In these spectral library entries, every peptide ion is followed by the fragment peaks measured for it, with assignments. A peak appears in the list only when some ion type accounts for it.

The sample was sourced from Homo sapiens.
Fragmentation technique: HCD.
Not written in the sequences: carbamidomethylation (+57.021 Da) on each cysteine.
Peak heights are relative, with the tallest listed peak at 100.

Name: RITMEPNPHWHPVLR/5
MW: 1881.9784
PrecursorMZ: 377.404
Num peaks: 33
110.072 25 Imm-H
112.088 10 Imm-R-17
157.109 16 y1-18
159.092 5 Imm-W
169.134 15 internal PV-28
175.120 35 y1
184.109 10 internal PN-28
197.129 11 internal PV
212.104 27 internal PN
233.096 9 internal TM
235.120 52 internal PH
242.198 34 a2
242.666 32 y4^2+
270.193 45 b2
288.204 27 y2
296.152 14 internal HW-28
324.146 30 internal HW
343.246 11 a3
347.863 4 y8^3+
353.232 25 b3-18
371.241 55 b3
387.272 22 y3
418.230 9 y10^3+
421.200 4 internal PHW
467.300 4 y4-17
472.762 17 y7^2+
474.288 21 a4
484.326 100 y4
502.281 38 b4
521.292 35 y8^2+
621.384 44 y5
626.841 9 y10^2+
807.465 41 y6
Posterior probability: 0.99